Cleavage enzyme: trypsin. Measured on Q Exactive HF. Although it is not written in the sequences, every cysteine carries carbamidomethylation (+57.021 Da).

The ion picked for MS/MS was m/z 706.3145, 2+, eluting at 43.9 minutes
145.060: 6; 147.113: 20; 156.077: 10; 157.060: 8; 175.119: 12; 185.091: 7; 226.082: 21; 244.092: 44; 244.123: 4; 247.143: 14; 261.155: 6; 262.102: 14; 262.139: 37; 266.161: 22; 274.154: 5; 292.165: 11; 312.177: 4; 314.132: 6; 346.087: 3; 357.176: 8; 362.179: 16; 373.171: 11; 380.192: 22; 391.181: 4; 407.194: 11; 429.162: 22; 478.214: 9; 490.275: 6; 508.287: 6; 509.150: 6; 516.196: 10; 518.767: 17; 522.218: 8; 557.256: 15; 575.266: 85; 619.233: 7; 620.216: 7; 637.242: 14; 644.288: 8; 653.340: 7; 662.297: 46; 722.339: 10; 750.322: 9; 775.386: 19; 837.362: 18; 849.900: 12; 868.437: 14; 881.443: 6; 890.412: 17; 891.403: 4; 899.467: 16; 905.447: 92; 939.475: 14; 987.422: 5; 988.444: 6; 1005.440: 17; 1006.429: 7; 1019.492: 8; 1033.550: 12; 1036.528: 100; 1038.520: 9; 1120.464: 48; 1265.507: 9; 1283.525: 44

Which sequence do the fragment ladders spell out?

Precursor m/z 706.3145, charge 2+, neutral mass 1410.614 Da.

y series, C-terminal end first, starting from the mass of water plus a proton (19.018):
y1 147.113: +128.095 = K
y2 262.139: +115.026 = D
y3 391.181: +129.042 = E
y4 478.214: +87.033 = S
y5 575.266: +97.052 = P
y6 662.297: +87.031 = S
y7 775.386: +113.089 = L/I
y8 890.412: +115.026 = D
y9 1005.440: +115.028 = D
y10 1120.464: +115.024 = D
y11 1283.525: +163.061 = Y
Intact peptide (MH+) less the final y ion: 128.10 = K

b ladder, starting at 1.007 for a proton, read from the N-terminus:
b2 292.165: +291.158 = a gap that fits K + Y (order open)
b3 407.194: +115.029 = D
b4 522.218: +115.024 = D
b5 637.242: +115.024 = D
b6 750.322: +113.080 = L/I
b7 837.362: +87.040 = S
b ion 1265.507: +428.145 = a gap (residues unknown)
Subtracting water and the last b ion from MH+: 128.10 = K

Sequence matched: KYDDDISPSEDK (theoretical mass 1410.615 Da). The steps do not tell L from I, so the letters chosen there are not shown by the ladders.

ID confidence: confident, 99%
Ion assignments:
y1: 147.113
internal SP: 185.091
y2: 262.139
b2-H2O: 274.154
b2: 292.165
internal PSE: 314.132
internal DDD: 346.087
y3-H2O: 373.171
y3: 391.181
b3: 407.194
internal PSED: 429.162
y4: 478.214
internal YDDD: 509.150
b4: 522.218
y5-H2O: 557.256
y5: 575.266
b5-H2O: 619.233
b5-NH3: 620.216
b5: 637.242
y6-H2O: 644.288
y6: 662.297
a6: 722.339
b6: 750.322
y7: 775.386
b7: 837.362
y8: 890.412
y9-H2O: 987.422
y9: 1005.440
y10: 1120.464
b11: 1265.507
y11: 1283.525